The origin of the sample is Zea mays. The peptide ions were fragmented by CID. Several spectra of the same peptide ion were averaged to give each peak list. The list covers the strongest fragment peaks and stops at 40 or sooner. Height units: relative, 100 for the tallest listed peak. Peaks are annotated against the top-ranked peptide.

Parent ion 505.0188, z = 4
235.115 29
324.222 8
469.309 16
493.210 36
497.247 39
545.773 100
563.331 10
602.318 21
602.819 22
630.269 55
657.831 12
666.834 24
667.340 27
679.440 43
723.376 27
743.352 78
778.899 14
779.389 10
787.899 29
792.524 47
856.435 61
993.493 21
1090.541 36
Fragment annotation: y4+ at 493.210, y5+ at 630.269, y6+ at 743.352, y7+ at 856.435, y8+ at 993.493, y8++ at 497.247, y9+ at 1090.541, y9++ at 545.773, y10++ at 602.318, y11++ at 666.834, y12++ at 723.376, y13++ at 787.899, y11-H2O++ at 657.831, y13-H2O++ at 778.899, y13-NH3++ at 779.389, int PH at 235.115, y10++ isotope at 602.819, y11++ isotope at 667.340
Top candidate: ETLVELELPHLLHSC(+57.02)AR [99%]
Chemical formula: C88H145N25O27S
Theoretical neutral mass: 2016.0462 Da
Order taken from the database: E1-V4, S14-R17